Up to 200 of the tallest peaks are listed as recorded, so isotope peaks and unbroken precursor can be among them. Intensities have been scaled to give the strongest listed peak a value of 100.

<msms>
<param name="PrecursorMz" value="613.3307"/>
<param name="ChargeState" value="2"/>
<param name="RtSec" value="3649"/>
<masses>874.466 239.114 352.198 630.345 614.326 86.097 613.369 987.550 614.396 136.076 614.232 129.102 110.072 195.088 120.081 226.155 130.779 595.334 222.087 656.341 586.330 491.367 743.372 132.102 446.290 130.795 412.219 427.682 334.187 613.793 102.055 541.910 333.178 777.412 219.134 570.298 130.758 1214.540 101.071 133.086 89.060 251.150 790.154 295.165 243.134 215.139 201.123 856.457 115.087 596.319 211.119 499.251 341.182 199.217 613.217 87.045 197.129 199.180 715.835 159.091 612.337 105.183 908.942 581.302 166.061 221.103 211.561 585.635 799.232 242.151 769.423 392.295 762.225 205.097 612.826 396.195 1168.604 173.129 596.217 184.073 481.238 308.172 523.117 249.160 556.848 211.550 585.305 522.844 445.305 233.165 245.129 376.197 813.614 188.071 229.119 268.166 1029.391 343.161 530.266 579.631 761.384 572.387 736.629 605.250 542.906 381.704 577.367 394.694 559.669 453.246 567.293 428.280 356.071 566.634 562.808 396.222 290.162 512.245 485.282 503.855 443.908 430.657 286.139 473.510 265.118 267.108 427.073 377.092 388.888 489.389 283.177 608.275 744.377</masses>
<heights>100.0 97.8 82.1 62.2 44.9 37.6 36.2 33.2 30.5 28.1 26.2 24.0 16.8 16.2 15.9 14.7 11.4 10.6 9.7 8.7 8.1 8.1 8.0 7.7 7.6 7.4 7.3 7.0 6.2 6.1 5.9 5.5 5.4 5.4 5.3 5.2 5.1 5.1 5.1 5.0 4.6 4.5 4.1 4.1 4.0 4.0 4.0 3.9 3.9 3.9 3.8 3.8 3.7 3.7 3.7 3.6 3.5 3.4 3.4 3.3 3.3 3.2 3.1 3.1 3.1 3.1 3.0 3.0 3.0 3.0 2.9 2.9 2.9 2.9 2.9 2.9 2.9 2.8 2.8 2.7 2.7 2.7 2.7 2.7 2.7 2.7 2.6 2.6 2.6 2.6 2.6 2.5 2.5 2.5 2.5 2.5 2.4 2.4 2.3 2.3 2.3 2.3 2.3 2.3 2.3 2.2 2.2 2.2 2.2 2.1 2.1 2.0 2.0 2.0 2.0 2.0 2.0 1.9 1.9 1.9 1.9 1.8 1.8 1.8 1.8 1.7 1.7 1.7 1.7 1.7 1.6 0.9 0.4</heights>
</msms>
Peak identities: y1+ = 132.102; y2+ = 219.134; y6+ = 630.345; y7+ = 777.412; y8+ = 874.466; y9+ = 987.550; y10++ = 562.808; b2+ = 239.114; b3+ = 352.198; b5+ = 596.319; y2-H2O+ = 201.123; y8-H2O+ = 856.457; b2-H2O+ = 221.103; b3-H2O+ = 334.187; a2+ = 211.119; internal PK = 226.155; internal PF = 245.129; internal HL = 251.150; internal PKD = 341.182; internal PKDA = 412.219; internal PKDAS = 499.251; internal PFPKD = 585.305; internal PFPKDA = 656.341; L/I immonium = 86.097; H immonium = 110.072; F immonium = 120.081
Top hit: THLPFPKDASL
Reliability: 0.99
Other candidates: n/a
Calculated monoisotopic mass: 1224.6503 Da
Mass error: -2.8 ppm
Explained intensity: 50%
Backbone bonds with an ion: 7 of 10
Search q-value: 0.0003
Protein: Bombesin receptor-activated protein C6orf89 (C6orf89, Q6UWU4)
Order not shown by the fragments: P6-A9

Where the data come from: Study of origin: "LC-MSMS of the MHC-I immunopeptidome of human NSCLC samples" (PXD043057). The biological material was derived from Homo sapiens. Sample conditions: material: lung tumor tissue; clinical group: non-small cell lung carcinoma; extract: MHC class I immunoprecipitation (W6/32), eluted peptides. Protease digestion: not performed. Data acquired on orbitrap.